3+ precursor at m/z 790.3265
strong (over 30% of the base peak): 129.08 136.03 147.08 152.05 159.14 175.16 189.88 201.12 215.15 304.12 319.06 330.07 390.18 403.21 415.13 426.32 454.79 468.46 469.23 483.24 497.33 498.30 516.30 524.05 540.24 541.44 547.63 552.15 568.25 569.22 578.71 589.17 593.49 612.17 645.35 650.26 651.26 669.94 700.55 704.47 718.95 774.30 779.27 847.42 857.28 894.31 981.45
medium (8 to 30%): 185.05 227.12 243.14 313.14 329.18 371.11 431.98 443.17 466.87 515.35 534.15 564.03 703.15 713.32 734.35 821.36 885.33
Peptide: RGLVAAYS[+79.9663]GDS[+79.9663]DNEEELVER
Confidence: 0.75
Could also be: RGLVAAY[+79.9663]S[+79.9663]GDSDNEEELVER, 0.15; RGLVAAY[+79.9663]SGDS[+79.9663]DNEEELVER, 0.10
Localization is not certain.
Organism: Mus musculus
Fragment assignments for the leading candidate:
ion	m/z
a1	129.08
imm Y	136.03
y1	175.16
y2	304.12
y3	403.21
b4	426.32
b5	497.33
y4	516.30
y5	645.35
y10²⁺	650.26
b7-H2O	713.32
y6	774.30
y7-H2O	885.33

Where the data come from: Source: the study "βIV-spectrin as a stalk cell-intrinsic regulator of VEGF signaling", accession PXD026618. Species sampled: Mus musculus. Conditions of this sample: material: endothelial cells; extract: phosphopeptide enrichment, TiO2. MS used: Orbitrap Fusion Lumos. Fragment tolerance: 0.5 m/z.